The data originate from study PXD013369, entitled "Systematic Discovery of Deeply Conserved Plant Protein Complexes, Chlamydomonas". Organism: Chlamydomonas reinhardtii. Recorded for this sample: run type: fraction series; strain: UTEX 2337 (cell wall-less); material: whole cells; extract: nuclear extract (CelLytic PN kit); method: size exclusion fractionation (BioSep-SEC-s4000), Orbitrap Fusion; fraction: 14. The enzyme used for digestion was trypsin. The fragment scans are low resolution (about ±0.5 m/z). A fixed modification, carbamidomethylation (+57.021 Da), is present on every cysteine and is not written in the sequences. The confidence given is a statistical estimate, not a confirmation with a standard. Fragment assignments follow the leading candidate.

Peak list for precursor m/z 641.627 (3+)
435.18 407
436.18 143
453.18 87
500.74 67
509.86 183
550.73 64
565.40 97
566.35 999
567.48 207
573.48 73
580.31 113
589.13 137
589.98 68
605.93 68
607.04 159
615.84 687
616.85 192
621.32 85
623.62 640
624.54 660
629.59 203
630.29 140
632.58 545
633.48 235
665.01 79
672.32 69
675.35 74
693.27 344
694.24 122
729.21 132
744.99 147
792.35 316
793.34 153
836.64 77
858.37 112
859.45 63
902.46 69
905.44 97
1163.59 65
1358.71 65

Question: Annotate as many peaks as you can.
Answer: 435.18 y3 +PYR, 729.21 y5 +YM, 858.37 y6 +E, 509.86 y7++ +C, 615.84 y9++ +VL, 672.32 y10++ +L, 580.31 b5, 693.27 b6 +L, 792.35 b7 +V, 905.44 b8 +L, 453.18 b8++, 744.99 b12++, 500.74 y7-H2O++, 675.35 b6-H2O, 566.35 y8++ or y4, 436.18 y3 13C, 694.24 b6 13C, 859.45 y6 13C

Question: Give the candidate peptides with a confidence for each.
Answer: SYEEALVLCEYMPYR (confidence 0.99)

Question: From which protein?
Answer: Large ribosomal subunit protein uL22c (ERY2, Q84U21), residues 91 to 105.

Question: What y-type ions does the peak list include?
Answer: y3, y5, y6, y7, y9 and y10.

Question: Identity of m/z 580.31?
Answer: The identity of the m/z 580.31 peak is b5: the first 5 residues (SYEEA), charge 1+.